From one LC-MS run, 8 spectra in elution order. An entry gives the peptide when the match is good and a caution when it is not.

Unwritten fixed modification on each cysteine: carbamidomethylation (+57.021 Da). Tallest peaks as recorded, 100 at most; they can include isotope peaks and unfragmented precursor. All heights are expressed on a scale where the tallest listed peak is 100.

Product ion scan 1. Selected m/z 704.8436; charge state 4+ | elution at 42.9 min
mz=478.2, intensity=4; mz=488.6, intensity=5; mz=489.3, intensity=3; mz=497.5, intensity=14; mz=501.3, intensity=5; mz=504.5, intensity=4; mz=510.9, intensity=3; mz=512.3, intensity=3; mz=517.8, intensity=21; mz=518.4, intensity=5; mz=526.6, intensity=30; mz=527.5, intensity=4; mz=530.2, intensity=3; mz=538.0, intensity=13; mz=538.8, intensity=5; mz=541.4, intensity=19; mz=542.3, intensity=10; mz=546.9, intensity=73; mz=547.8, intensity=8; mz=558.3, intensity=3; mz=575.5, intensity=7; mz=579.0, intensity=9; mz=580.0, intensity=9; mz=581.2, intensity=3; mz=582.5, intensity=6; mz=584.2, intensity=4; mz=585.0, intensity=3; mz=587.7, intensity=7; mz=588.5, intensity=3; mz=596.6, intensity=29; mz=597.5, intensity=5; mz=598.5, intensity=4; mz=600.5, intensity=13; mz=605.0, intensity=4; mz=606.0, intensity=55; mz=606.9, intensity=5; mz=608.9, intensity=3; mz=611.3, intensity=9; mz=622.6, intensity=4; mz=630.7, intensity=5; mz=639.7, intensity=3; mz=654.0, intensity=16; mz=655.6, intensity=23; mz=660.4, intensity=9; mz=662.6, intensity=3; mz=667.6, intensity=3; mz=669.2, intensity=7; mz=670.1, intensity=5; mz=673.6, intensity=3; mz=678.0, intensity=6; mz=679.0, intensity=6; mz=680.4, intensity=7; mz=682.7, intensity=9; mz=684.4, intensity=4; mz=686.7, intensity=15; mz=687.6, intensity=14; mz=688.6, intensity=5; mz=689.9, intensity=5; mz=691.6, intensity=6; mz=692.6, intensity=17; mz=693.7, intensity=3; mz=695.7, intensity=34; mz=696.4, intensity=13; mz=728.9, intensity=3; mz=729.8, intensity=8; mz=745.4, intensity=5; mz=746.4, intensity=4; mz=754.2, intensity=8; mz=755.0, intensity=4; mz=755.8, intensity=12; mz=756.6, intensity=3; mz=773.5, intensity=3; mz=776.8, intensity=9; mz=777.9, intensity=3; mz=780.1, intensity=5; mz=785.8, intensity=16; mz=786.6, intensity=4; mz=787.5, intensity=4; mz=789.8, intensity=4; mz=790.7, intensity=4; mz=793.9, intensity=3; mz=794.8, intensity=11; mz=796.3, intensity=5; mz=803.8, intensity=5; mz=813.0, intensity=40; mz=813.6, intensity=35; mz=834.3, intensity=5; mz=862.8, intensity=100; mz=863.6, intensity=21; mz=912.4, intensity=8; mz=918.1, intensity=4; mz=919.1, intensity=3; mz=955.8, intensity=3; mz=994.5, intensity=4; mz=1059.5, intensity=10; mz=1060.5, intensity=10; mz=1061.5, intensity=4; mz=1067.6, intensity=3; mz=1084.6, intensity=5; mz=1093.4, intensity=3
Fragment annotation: 606.0 [y11++], 611.3 [b6], 655.6 [y12++], 755.8 [y14++], 794.8 [b16-H2O++], 813.0 [y15++], 862.8 [y16++], 1059.5 [b21++], 1093.4 [b11]
Likeliest peptide: AAHDESPGN(deam)NVVDISVPPTTDGQRPNK
Chance of being right: 35%
Alternative assignments: AAHDESPGNN(deam)VVDISVPPTTDGQRPNK, 30%
The peaks do not settle the modification site.

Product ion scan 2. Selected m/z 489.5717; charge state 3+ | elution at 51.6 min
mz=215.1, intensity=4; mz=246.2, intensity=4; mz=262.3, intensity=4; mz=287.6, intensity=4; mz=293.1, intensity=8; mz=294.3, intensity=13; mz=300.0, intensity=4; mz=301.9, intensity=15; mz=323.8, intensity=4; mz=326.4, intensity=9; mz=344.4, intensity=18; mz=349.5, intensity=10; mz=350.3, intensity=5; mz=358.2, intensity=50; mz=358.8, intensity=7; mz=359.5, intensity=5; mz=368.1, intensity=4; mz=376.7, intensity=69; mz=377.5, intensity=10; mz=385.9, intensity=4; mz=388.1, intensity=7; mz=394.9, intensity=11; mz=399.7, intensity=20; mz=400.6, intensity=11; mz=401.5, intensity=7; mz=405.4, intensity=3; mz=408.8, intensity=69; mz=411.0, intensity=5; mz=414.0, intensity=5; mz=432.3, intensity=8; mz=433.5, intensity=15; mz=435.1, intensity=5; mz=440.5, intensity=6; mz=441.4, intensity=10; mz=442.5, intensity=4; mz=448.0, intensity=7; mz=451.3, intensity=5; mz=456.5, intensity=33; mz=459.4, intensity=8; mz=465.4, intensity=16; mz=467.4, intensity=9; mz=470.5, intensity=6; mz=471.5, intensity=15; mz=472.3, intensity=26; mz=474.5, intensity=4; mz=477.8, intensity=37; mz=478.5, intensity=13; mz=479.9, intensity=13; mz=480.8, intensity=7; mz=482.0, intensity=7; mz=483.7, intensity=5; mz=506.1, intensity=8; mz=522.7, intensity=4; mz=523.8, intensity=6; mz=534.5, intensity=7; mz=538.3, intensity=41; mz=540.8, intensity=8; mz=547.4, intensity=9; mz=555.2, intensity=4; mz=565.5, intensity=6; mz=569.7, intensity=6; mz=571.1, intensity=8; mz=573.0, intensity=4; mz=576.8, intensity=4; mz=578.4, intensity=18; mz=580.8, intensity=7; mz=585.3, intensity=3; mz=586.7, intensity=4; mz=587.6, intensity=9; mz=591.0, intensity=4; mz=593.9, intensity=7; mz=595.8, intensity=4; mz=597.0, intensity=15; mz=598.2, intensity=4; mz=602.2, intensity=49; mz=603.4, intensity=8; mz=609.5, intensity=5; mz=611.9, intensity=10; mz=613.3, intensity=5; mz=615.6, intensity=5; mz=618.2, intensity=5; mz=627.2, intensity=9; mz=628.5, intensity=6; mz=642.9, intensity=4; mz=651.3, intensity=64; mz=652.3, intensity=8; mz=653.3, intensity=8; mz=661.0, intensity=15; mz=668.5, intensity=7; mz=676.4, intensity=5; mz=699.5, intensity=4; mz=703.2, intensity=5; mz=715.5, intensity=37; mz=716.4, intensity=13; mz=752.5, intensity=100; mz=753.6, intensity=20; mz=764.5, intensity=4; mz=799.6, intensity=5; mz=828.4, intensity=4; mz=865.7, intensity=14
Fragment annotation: 294.3 [y2], 301.9 [b5++], 326.4 [y5++], 349.5 [b6-H2O++], 358.2 [b6++], 376.7 [y6++], 408.8 [b7++], 433.5 [y7++], 456.5 [b8-H2O++], 465.4 [b8++], 538.3 [y4], 578.4 [b10-H2O++], 587.6 [b10++], 602.2 [b5], 603.4 [b5 isotope], 651.3 [y5], 652.3 [y5 isotope], 661.0 [b11++], 715.5 [b6], 716.4 [b6 isotope], 752.5 [y6], 753.6 [y6 isotope], 865.7 [y7]
Likeliest peptide: N(deam)KDDQITLDEFK
Chance of being right: 95%
Formula: C63H99N15O25
Calculated mass: 1465.6937 Da
Stretches of unproven order: N1-Q5, D9-E10

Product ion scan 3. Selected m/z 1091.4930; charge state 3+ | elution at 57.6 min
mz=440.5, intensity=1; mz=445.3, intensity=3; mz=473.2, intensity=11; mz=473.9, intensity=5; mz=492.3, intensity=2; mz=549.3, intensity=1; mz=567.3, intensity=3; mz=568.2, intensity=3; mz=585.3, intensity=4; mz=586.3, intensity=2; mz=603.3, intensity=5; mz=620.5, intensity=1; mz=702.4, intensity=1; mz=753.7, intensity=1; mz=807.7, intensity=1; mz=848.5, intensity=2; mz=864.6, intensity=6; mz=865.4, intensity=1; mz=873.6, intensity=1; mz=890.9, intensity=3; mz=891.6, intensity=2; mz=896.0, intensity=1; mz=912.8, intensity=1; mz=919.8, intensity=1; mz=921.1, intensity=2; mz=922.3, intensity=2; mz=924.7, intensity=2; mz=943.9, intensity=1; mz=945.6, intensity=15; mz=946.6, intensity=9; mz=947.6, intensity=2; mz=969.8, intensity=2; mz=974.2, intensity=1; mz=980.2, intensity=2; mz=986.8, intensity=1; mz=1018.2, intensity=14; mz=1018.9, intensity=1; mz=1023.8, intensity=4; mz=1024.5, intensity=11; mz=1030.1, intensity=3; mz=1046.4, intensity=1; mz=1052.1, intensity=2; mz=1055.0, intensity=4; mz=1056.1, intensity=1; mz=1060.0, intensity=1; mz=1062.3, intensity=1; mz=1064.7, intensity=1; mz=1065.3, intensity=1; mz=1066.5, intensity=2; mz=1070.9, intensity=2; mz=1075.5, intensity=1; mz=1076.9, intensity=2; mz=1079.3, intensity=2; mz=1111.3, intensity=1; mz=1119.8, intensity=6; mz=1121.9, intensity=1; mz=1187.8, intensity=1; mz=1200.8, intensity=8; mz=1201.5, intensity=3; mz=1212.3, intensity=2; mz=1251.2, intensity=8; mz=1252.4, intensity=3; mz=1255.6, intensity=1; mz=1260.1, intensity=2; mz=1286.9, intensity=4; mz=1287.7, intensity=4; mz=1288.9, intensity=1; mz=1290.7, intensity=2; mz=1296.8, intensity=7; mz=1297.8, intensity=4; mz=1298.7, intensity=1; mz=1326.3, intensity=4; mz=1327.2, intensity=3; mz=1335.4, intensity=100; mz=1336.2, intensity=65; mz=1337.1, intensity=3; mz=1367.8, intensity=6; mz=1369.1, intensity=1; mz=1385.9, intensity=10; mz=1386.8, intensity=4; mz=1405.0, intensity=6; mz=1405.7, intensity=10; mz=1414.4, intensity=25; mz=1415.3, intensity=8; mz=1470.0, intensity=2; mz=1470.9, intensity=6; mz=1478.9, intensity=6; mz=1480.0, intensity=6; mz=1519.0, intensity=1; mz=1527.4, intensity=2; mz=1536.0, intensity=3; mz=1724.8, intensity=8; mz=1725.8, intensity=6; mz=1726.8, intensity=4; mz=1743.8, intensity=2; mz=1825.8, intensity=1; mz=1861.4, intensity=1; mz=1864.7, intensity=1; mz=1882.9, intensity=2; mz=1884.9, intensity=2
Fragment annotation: 445.3 [b4], 473.2 [y8++], 585.3 [b6-H2O], 586.3 [b6-H2O isotope], 848.5 [y7], 890.9 [y23+++], 945.6 [y8], 946.6 [y8 isotope], 1024.5 [y27+++], 1055.0 [y18++], 1119.8 [y19++], 1286.9 [y22++], 1335.4 [y23++], 1385.9 [y24++], 1405.7 [y25-H2O++], 1414.4 [y25++], 1536.0 [y27++]
Likeliest peptide: TTLEGTPATYQ(deam)GDVYYCAGYDPPMKPYGR
Chance of being right: 85%
Formula: C146H210N34O48S2
Calculated mass: 3271.4478 Da
Stretches of unproven order: L3-E4, A8-Y10, G12-D21, P23-R29

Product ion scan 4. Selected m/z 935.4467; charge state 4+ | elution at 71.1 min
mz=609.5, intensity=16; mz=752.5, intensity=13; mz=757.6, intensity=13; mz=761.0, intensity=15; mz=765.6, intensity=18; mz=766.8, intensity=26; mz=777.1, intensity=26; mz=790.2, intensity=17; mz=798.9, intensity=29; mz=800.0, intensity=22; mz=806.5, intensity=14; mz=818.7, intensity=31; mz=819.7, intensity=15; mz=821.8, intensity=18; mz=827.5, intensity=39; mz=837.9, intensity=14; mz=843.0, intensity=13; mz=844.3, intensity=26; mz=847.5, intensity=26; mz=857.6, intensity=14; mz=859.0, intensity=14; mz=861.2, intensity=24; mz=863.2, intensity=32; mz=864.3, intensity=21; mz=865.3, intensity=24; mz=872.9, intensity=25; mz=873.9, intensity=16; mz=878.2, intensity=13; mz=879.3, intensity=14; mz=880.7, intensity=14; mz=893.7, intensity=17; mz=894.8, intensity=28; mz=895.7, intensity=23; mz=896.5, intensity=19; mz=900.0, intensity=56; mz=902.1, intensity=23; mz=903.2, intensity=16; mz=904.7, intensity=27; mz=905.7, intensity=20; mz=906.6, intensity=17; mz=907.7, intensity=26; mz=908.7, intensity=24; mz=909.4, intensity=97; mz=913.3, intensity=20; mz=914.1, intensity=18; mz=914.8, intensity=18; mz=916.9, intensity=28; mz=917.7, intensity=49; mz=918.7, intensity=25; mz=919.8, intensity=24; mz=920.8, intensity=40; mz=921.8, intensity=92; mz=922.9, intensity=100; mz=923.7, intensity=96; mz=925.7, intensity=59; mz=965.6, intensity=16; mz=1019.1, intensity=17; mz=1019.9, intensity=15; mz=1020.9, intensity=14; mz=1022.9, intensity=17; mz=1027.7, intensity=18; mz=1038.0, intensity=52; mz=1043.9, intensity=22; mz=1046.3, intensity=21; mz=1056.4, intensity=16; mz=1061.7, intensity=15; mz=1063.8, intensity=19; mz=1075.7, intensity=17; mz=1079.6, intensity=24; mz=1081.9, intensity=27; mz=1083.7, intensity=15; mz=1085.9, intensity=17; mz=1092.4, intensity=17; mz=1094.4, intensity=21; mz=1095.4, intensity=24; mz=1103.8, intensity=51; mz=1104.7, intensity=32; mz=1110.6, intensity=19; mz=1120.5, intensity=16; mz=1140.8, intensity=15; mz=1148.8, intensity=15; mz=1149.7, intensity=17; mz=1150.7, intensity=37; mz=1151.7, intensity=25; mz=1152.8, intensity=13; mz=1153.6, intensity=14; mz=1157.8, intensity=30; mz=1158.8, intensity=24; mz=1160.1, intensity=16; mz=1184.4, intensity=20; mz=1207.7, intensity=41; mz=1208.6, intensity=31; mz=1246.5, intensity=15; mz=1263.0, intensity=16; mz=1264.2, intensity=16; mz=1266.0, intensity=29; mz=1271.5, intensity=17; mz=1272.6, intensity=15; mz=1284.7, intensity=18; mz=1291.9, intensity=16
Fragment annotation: no ion series assigned
Likeliest peptide: unidentified

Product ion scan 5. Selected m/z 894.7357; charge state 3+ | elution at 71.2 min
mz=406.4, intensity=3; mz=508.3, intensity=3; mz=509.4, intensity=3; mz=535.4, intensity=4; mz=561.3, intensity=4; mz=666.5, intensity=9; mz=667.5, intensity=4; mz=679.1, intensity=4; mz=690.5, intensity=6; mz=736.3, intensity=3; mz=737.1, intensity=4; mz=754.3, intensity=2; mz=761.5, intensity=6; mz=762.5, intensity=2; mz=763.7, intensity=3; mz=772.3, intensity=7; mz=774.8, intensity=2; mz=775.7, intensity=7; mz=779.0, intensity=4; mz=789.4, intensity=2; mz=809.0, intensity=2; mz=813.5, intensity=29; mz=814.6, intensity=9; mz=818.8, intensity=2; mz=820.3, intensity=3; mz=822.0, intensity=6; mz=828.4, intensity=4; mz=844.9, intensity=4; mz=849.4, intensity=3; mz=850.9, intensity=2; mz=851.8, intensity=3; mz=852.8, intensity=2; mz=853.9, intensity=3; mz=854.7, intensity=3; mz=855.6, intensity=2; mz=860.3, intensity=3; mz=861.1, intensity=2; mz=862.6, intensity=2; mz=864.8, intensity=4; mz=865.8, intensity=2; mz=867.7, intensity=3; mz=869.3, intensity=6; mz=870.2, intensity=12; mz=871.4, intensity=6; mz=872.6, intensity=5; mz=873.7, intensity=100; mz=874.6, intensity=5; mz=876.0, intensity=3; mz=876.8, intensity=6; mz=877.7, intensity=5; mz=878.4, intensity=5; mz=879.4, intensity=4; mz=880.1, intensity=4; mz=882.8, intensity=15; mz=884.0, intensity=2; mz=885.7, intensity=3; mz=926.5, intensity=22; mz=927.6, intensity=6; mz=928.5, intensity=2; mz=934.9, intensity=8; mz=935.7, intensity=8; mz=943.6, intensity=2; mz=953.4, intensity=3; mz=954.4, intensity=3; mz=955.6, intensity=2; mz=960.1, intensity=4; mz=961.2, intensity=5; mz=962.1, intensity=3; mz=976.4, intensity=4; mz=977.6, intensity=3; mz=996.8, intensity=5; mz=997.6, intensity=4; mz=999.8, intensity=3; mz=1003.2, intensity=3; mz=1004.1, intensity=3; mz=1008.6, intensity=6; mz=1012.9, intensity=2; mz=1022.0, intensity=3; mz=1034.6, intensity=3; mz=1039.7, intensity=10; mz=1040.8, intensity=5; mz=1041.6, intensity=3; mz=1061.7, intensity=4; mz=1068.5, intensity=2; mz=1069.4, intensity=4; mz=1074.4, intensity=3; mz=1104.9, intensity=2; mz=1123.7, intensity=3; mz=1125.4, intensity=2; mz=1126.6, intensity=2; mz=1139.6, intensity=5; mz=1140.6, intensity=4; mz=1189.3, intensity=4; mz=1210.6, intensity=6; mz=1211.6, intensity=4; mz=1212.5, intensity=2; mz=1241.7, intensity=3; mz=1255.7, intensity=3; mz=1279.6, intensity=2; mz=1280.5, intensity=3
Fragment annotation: 406.4 [y4], 535.4 [y5], 561.3 [b5], 666.5 [y6], 667.5 [y6 isotope], 690.5 [b6], 761.5 [b7], 762.5 [b7 isotope], 813.5 [y7], 814.6 [y7 isotope], 926.5 [y8], 927.6 [y8 isotope], 976.4 [b9], 977.6 [b9 isotope], 1039.7 [y9], 1040.8 [y9 isotope], 1139.6 [b10], 1140.6 [b10 isotope], 1210.6 [b11], 1211.6 [b11 isotope], 1241.7 [y11]
Likeliest peptide: AVDFQEAQSYADDN(deam)SLLFMETSAK selected as M+1
Chance of being right: 85%
Formula: C116H173N27O44S
Calculated mass: 2680.1850 Da
Stretches of unproven order: A1-Q5, Q8-S9, N14-S15, T21-K24

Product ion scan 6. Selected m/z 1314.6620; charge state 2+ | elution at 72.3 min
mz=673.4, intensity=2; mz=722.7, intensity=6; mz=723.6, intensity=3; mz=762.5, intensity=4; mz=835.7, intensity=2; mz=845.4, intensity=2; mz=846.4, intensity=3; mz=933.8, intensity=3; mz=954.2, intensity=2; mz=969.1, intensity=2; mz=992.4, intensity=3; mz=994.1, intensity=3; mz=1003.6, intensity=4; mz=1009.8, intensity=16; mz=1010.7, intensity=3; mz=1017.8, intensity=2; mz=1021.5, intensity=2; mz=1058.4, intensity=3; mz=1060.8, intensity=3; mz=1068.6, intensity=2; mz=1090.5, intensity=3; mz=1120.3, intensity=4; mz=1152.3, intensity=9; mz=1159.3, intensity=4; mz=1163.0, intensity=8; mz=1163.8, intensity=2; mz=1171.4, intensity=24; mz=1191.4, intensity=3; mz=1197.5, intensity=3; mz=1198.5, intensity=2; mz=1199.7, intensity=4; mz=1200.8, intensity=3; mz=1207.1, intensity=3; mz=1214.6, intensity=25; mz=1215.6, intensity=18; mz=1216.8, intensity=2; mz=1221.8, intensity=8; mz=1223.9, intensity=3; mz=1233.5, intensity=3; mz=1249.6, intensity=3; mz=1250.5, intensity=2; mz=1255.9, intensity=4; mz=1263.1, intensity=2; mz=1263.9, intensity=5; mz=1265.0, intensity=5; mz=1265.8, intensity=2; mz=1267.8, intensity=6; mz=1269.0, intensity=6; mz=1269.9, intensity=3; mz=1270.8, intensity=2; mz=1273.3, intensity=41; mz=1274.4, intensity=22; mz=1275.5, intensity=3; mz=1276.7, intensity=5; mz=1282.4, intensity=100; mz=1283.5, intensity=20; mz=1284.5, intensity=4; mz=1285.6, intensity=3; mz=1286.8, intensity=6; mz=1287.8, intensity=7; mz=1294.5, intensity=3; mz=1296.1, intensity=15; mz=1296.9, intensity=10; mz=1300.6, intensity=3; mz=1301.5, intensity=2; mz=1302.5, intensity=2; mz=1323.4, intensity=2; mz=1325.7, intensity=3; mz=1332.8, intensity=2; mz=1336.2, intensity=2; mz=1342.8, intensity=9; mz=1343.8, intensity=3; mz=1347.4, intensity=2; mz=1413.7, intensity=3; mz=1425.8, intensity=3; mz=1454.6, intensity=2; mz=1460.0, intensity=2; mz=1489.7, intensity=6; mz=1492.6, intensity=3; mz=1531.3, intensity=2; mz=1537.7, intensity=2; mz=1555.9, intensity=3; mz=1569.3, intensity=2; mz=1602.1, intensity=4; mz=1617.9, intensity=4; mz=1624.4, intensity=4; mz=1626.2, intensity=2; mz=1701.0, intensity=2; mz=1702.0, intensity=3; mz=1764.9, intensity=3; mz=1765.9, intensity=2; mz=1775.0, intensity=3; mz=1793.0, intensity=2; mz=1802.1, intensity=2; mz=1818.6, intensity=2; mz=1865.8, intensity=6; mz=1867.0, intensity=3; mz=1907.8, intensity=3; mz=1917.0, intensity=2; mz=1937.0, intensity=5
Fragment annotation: 673.4 [b6-H2O], 762.5 [b7], 845.4 [b8-H2O], 992.4 [b9-H2O], 1003.6 [y9], 1060.8 [y10], 1171.4 [y21++], 1214.6 [y12], 1215.6 [y12 isotope], 1325.7 [y13-NH3], 1342.8 [y13], 1343.8 [y13 isotope], 1413.7 [b12], 1492.6 [b13-H2O], 1617.9 [y15], 1775.0 [b17-H2O], 1793.0 [b17], 1937.0 [y18]
Likeliest peptide: EGVYELATFQM(ox)KPGGPALWGNAFK selected as M+1
Chance of being right: 99%
Formula: C122H179N29O34S
Calculated mass: 2626.2890 Da
Stretches of unproven order: E1-V3, Y4-L6, T8-F9, Q10-M11, P13-G14, P16-A17, L18-K24

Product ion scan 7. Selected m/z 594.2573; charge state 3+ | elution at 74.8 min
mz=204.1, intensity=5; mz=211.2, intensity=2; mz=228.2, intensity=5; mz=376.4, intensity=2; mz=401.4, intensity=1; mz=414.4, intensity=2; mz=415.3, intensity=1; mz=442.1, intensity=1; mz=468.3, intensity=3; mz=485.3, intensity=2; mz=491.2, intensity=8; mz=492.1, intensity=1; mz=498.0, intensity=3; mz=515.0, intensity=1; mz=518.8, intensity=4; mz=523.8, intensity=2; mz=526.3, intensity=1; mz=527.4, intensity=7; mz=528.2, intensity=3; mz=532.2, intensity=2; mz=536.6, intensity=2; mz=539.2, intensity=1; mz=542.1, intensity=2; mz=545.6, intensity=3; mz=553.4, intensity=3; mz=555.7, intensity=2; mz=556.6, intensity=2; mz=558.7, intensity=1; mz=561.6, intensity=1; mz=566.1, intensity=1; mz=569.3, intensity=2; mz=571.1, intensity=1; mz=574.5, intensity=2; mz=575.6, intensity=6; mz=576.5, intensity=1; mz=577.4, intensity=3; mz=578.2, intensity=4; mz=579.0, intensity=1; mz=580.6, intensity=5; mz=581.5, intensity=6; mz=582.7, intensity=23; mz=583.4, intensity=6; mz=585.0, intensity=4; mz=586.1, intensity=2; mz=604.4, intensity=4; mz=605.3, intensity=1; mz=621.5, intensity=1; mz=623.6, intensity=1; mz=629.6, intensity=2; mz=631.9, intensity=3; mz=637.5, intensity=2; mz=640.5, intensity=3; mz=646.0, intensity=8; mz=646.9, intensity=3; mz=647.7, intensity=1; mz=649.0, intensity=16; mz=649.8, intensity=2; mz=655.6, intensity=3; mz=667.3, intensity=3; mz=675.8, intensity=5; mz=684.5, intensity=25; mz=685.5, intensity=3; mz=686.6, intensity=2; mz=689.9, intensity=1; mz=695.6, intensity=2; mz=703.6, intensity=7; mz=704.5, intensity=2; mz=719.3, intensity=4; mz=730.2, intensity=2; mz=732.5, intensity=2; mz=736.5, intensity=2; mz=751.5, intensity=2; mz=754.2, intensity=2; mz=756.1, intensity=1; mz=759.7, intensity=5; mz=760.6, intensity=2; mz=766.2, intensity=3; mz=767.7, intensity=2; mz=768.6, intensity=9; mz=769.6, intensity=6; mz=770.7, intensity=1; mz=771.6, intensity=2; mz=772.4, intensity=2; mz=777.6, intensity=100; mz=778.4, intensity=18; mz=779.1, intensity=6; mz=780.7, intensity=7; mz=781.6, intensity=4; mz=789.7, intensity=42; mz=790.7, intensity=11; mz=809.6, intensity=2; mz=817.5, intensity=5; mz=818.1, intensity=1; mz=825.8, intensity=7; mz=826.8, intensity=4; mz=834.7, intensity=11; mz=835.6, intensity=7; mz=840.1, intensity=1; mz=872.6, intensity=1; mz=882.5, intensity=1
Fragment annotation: no ion series assigned
Likeliest peptide: no confident match

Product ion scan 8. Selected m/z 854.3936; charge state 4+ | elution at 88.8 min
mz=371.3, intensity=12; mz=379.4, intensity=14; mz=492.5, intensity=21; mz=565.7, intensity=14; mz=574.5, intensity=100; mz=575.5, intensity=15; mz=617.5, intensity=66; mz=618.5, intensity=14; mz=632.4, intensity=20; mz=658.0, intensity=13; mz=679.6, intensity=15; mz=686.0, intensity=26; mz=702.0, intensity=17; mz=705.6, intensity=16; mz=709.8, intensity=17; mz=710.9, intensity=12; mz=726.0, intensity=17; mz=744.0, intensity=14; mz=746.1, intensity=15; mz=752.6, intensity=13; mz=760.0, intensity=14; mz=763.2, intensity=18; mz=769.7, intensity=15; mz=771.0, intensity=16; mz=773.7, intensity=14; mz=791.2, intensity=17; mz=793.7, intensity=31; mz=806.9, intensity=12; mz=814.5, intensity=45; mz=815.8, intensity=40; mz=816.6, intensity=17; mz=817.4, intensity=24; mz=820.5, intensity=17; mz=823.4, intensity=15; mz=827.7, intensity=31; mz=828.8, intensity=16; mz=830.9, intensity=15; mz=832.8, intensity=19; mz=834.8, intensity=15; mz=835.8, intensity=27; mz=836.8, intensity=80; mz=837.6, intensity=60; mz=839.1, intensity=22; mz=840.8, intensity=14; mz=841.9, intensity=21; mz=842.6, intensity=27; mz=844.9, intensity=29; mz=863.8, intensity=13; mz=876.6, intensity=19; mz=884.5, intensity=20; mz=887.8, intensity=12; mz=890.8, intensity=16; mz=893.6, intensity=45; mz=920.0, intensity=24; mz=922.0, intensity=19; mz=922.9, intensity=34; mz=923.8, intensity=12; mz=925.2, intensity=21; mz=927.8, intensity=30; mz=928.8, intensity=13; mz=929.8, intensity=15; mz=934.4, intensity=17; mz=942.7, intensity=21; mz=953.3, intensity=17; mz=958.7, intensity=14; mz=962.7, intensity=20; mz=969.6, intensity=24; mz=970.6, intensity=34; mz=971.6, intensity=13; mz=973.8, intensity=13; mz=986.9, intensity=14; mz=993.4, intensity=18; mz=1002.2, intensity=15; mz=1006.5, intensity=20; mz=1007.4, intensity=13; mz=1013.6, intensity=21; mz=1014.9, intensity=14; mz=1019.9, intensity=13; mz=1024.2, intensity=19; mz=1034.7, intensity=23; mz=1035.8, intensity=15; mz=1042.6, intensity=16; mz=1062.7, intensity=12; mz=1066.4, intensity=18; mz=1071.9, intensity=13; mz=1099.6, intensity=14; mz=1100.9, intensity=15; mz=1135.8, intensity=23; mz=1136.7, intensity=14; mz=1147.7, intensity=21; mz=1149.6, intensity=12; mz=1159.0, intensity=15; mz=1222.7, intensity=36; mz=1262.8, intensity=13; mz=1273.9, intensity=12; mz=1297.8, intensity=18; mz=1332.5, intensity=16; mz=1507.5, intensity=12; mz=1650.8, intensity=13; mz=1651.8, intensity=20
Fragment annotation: 379.4 [y3], 492.5 [y4], 617.5 [b5], 618.5 [b5 isotope], 793.7 [y7], 815.8 [b14++], 836.8 [y14++], 842.6 [b7], 893.6 [y15++], 970.6 [b8], 971.6 [b8 isotope], 993.4 [y17++], 1042.6 [y18++]
Likeliest peptide: DIEQMPQQPTYVQALFDFDPQ(deam)EDGELGFR
Chance of being right: 60%
Alternative assignments: DIEQMPQQ(deam)PTYVQALFDFDPQEDGELGFR, 10%; DIEQMPQ(deam)QPTYVQALFDFDPQEDGELGFR, 5%
The peaks do not settle the modification site.

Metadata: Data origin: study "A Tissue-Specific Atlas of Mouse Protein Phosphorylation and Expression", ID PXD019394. The sample was sourced from Mus musculus. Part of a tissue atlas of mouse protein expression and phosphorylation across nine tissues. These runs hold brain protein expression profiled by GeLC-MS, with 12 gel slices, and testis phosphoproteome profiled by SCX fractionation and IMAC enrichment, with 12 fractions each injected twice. Conditions of this sample: run type: fraction series; material: brain; extract: whole proteome, in-gel tryptic digest; fraction: 11. Digestion: trypsin. Which instrument and fragmentation? LTQ Orbitrap and CID. Fragments were measured at unit resolution, so match them within 0.5 m/z.